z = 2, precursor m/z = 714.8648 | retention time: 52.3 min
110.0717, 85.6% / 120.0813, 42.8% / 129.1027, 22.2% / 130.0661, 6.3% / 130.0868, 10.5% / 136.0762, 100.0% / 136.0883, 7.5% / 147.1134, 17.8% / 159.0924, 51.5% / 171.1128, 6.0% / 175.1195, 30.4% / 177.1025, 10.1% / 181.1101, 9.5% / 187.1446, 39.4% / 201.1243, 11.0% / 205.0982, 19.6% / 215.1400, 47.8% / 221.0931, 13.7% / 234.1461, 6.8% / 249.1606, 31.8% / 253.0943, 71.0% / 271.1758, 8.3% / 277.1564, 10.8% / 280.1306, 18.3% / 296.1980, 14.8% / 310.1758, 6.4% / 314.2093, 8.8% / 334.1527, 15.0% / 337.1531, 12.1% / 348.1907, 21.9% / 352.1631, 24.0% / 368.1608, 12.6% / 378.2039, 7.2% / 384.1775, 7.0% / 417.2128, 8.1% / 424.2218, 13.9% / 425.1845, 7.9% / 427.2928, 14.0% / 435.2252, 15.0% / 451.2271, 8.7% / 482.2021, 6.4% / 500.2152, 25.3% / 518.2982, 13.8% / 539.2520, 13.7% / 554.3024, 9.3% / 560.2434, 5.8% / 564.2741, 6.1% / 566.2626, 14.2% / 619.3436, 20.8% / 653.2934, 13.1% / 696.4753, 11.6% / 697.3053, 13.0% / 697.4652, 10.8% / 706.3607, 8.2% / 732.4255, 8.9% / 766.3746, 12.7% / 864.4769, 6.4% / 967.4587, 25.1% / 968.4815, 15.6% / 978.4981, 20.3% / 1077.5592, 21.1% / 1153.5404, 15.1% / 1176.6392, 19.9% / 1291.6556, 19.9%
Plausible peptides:
1. HDVVDMITGIGGSK, 99%
Elemental formula: C60H101N17O21S
Theoretical neutral mass: 1427.7079 Da
Precursor mass error: +5.0 ppm
Explained intensity: 37%
Cleavages seen: 11 of 13
Protein: Glycine dehydrogenase (decarboxylating), mitochondrial (GCV2, P49095)
Protein's organism: Saccharomyces cerevisiae
Order not fixed by the main ion series: G9-I10
Fragment assignments:
110.0717,imm(H)
253.0943,b2
352.1631,b3
129.1027,y1-18
348.1907,y4
1077.5592,y11
619.3436,y7
978.4981,y10
1176.6392,y12
1291.6556,y13
147.1134,y1
334.1527,b3-18
566.2626,b5
518.2982,y6
697.3053,b6
130.0868,y1-17
732.4255,y8
451.2271,b4
706.3607,precursor-17^2+
234.1461,y2
310.1758,y7^2+

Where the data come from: The biological source of the sample is Saccharomyces cerevisiae. Conditions of this sample: material: mitochondria; genotype: wild type; method: Orbitrap Exploris 480, DDA positive mode. Cleavage enzyme: trypsin. The peptide ions were fragmented by HCD.